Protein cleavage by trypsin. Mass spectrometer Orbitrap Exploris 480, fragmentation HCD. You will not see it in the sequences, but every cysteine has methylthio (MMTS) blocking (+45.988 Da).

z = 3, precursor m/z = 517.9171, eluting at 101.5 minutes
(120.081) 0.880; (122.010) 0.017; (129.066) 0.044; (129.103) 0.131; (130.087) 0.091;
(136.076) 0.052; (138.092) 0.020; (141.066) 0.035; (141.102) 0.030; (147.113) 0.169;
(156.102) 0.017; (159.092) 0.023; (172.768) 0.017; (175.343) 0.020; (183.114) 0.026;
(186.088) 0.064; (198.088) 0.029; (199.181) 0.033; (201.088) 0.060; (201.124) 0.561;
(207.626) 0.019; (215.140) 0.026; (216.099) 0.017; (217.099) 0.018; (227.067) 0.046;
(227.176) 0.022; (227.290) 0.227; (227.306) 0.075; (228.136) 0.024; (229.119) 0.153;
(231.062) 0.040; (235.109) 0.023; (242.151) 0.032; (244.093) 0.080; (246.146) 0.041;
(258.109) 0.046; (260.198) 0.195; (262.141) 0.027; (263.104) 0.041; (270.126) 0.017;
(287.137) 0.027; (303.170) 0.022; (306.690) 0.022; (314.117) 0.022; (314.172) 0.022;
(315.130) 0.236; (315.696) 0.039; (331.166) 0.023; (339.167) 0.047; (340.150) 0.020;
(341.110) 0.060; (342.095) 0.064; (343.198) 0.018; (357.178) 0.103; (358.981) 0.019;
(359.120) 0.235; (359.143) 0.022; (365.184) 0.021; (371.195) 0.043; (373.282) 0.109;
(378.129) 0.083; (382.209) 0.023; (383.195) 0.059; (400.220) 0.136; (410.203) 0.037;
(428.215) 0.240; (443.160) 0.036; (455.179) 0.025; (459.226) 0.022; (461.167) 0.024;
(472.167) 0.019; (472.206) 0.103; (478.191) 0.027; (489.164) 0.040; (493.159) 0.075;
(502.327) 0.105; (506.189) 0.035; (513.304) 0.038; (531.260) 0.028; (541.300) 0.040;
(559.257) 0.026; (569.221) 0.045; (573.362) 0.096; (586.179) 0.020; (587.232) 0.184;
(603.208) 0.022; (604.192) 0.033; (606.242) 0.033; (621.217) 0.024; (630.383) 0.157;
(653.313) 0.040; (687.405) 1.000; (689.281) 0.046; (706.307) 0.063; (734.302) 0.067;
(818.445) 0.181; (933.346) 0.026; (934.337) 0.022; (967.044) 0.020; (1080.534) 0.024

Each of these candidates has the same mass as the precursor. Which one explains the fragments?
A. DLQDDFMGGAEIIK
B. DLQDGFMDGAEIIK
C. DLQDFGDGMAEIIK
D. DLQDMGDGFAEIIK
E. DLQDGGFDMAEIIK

A, i.e. DLQDDFMGGAEIIK. For the b and y ions, the match counts are 15 for A, 11 for B, 9 for C, 9 for D and 9 for E.

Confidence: confident
Annotation:
ion	m/z
imm. F	120.081
int. GA	129.066
y1-H2O	129.103
y1-NH3	130.087
y1	147.113
int. GGA	186.088
int. II-CO	199.181
int. AE	201.088
a2	201.124
int. QD-CO	216.099
int. II	227.176
b2	229.119
int. DD	231.062
int. DF-CO	235.109
int. LQ	242.151
int. QD	244.093
int. GAE	258.109
y2	260.198
int. DF	263.104
y6-H2O 2+	306.690
int. AEI	314.172
int. GGAE	315.130
y6 2+	315.696
b3-H2O	339.167
b3-NH3	340.150
b3	357.178
int. QDD	359.120
int. GAEI	371.195
y3	373.282
int. DDF	378.129
b4-NH3	455.179
b4	472.206
y4	502.327
int. QDDF	506.189
b5-H2O	569.221
y5	573.362
b5	587.232
y6	630.383
y12-H2O 2+	653.313
y7	687.405
a6	706.307
b6	734.302
y8	818.445
y10	1080.534